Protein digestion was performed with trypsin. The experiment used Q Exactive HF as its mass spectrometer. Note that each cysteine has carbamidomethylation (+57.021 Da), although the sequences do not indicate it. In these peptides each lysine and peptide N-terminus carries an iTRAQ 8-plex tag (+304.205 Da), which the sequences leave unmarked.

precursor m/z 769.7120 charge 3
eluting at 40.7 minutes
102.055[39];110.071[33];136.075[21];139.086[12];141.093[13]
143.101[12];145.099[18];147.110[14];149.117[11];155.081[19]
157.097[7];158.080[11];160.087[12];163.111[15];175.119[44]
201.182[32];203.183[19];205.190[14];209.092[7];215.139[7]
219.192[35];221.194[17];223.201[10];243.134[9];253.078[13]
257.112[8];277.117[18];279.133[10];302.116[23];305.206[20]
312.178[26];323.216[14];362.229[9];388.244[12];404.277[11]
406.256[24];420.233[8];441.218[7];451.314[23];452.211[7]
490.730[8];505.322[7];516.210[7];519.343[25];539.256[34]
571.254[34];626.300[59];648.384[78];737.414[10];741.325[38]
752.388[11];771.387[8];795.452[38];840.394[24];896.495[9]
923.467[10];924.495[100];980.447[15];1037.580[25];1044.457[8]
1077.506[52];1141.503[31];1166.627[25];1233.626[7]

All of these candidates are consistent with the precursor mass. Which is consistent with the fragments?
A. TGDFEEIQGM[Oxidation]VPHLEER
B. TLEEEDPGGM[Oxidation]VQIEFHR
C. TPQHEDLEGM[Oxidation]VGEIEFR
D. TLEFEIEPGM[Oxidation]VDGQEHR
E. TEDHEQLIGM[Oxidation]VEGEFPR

Answer: D

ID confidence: high
Fragment annotation:
102.055,immonium E
110.071,immonium H
155.081,internal PG
175.119,y1
215.139,internal LE-28
243.134,internal LE
277.117,internal EF
302.116,internal PGM[Oxidation]
312.178,y2
406.256,b1
441.218,y3
516.210,internal PGM[Oxidation]VD
519.343,b2
539.256,y10-64^2+
571.254,y10^2+
626.300,y5
648.384,b3
741.325,y6
795.452,b4
840.394,y7
896.495,a5
924.495,b5
980.447,y9-64
1037.580,b6
1044.457,y9
1077.506,y10-64
1141.503,y10
1166.627,b7